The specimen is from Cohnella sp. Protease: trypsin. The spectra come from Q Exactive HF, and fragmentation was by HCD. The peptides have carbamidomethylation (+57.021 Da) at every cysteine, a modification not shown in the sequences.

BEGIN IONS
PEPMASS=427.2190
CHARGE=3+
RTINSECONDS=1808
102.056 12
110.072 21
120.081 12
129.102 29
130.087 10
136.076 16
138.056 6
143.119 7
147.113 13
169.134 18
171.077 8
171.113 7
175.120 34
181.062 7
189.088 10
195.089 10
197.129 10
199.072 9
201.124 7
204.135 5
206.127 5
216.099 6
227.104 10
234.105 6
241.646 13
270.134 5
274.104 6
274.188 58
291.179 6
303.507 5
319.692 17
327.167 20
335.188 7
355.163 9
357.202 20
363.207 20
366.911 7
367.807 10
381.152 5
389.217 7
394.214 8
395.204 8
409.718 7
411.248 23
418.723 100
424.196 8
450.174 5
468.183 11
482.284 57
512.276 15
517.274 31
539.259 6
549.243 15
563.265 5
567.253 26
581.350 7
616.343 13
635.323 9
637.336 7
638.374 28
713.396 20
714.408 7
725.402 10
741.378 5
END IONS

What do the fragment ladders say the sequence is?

The precursor ion (m/z 427.2190, charge 3+) has a neutral mass of 1278.635 Da.

Reading from the C-terminal end, the y series starts at water plus a proton (19.018):
y1 175.120: +156.102 = R
y2 274.188: +99.068 = V
y3 389.217: +115.029 = D
y4 517.274: +128.057 = Q
y5 616.343: +99.069 = V
y6 713.396: +97.053 = P
Interval from the last y ion to the full peptide (MH+): 566.25 = residues not identified by this step

b fragments, read from the N-terminus, starting with one proton (1.007):
b2 195.089: +194.082 = tentatively G + H, order unknown
b? 381.152: +186.063 = tentatively W, or A + D, or E + G, order unknown
b? 468.183: +87.031 = S
b? 567.253: +99.070 = V

Result: [194.082][186.063]SVPVQDVR, incomplete where a mass is shown.

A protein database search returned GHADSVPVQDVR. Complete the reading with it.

GH weighs 194.080, for the gap of 194.082.
AD weighs 186.064, for the gap of 186.063.
Peptide mass: 1278.632 Da (calculated).

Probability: 0.99
Ions assigned: [(175.120, "y(1)"), (274.188, "y(2)"), (389.217, "y(3)"), (517.274, "y(4)"), (616.343, "y(5)"), (713.396, "y(6)"), (357.202, "y(6)²⁺"), (195.089, "b(2)"), (381.152, "b(4)"), (468.183, "b(5)"), (567.253, "b(6)"), (450.174, "b(5)-H2O"), (549.243, "b(6)-H2O"), (539.259, "a(6)"), (274.104, "internal ADS"), (110.072, "imm H")]